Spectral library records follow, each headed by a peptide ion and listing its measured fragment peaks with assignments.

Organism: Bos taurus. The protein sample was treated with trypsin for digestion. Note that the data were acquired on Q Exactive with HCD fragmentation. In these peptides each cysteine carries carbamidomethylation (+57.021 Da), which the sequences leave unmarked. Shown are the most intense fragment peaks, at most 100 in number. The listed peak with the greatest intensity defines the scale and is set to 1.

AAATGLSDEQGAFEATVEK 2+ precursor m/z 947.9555
143.081;0.10 b2,145.097;0.06 internal AT-CO,147.113;0.16 y1,169.097;0.08,171.111;0.05 internal GL,173.092;0.11 internal AT,178.996;0.04,212.103;0.08 internal ATG-H2O
214.119;0.13 b3,217.208;0.04,217.240;0.22,217.263;0.19,217.294;0.06,230.112;0.05 internal ATG,258.144;0.15 y2-H2O,270.146;0.05
276.155;0.20 y2,283.140;0.12,297.156;0.07 b4-H2O,303.974;0.16,312.689;0.05,315.165;0.16 b4,315.203;0.09,343.198;0.06 internal ATGL
354.176;0.13 b5-H2O,369.214;0.10,372.187;0.18 b5,375.224;0.17 y3,383.231;0.06,384.225;0.06,396.225;0.07,414.234;0.12
440.253;0.10,457.277;0.16 a6,467.260;0.25 b6-H2O,476.275;0.27 y4,485.274;0.20 b6,547.309;0.30 y5,554.293;0.11 b7-H2O,570.686;0.04
572.306;0.06 b7,606.232;0.05,676.353;0.25 y6,677.339;0.10,687.326;0.12 b8,695.345;0.21,695.848;0.44,696.347;0.72
705.300;0.05,731.315;0.06,798.353;0.05 b9-H2O,799.364;0.05 b9-H2O+i,816.365;0.07 b9,823.417;0.26 y7,832.387;0.08 y16-H2O²⁺,841.400;0.09 y16²⁺
842.384;0.06,859.385;0.05,864.705;0.05,876.922;0.07 y17²⁺,894.455;0.15 y8,930.432;0.09,938.950;0.05 precursor-H2O²⁺,939.445;0.15 precursor-NH3²⁺
939.933;0.06,951.480;0.57 y9,1017.937;0.07,1062.509;0.16 y10-NH3,1072.494;0.06 b12,1079.549;0.22 y10,1080.538;0.15,1107.536;0.05
1190.548;0.08 y11-H2O,1191.573;0.07 y11-NH3,1208.580;0.22 y11,1293.646;0.10,1323.603;0.34 y12,1390.668;0.11,1391.695;0.21,1392.651;0.09 y13-H2O
1393.622;0.07 y13-NH3,1410.642;1.00 y13,1523.712;0.13 y14,1580.755;0.26 y15,1582.771;0.07
Posterior probability: 0.99